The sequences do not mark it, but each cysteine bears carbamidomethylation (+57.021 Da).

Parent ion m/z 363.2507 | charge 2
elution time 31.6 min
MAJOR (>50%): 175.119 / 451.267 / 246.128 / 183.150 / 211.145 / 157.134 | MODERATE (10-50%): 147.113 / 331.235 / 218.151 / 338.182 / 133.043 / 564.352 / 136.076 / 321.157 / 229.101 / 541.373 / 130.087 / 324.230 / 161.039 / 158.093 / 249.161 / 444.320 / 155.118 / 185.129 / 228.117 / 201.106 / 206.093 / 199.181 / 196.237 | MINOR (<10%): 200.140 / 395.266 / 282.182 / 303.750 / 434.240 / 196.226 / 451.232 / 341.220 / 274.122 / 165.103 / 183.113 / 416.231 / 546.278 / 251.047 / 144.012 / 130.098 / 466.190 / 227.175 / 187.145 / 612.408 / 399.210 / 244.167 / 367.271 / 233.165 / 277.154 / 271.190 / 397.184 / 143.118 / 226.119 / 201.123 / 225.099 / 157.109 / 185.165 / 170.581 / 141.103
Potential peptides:
* LAPIIAK (98%)
Mods: none; Precursor mass error: +2.9 ppm; Share of listed intensity explained: 27%; Bond coverage: 6 of 6; Neutral mass: 724.487 Da
Matched peaks:
y_1-NH3: 130.087
y_1: 147.113
a_2: 157.134
b_2: 185.129
y_2-H2O: 200.140
y_2-NH3: 201.123
y_2: 218.151
y_5²⁺: 271.190
b_3: 282.182
PII internal: 324.230
y_3: 331.235
a_4: 367.271
b_4: 395.266
y_4: 444.320
y_5: 541.373
y_6: 612.408

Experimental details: Organism of origin: Equus caballus. The sample: material: dental pulp of cheek tooth; extract: guanidine hydrochloride extract. For digestion, trypsin was used. Spectra were acquired on Q Exactive HF.